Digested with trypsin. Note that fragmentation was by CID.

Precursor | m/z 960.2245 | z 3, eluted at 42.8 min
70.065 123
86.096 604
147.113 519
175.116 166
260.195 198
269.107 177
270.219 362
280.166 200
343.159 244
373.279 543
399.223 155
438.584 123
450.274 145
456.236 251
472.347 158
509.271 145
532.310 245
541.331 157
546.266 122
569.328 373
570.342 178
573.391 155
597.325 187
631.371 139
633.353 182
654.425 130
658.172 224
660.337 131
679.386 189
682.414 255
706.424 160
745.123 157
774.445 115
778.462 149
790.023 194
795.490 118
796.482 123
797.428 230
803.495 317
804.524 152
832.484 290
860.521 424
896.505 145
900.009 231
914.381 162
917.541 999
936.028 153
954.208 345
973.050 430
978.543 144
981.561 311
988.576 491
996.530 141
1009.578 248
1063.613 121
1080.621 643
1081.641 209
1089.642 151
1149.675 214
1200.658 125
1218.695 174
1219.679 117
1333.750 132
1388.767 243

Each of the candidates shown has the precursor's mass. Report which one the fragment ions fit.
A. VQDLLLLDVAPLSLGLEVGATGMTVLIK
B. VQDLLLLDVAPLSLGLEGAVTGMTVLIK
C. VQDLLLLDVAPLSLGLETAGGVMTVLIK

C fits best. Ion types: b and y; matched: 15 for A, 15 for B and 18 for C.

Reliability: 99%
Identified fragments:
147.11	y1
260.20	y2
373.28	y3
472.35	y4
573.39	y5
803.50	y7
860.52	y8
917.54	y9
988.58	y10
1089.64	y11
1388.77	y14
900.01	y18^2+
343.16	b3
456.24	b4
569.33	b5
682.41	b6
795.49	b7
1009.58	b9
1080.62	b10
450.27	y9-H2O^2+
1200.66	y12-H2O
778.46	b7-NH3
1063.61	b10-NH3
541.33	a5
954.21	parent-H2O^3+
399.22	int LDVA
70.07	immonium P
86.10	immonium L/I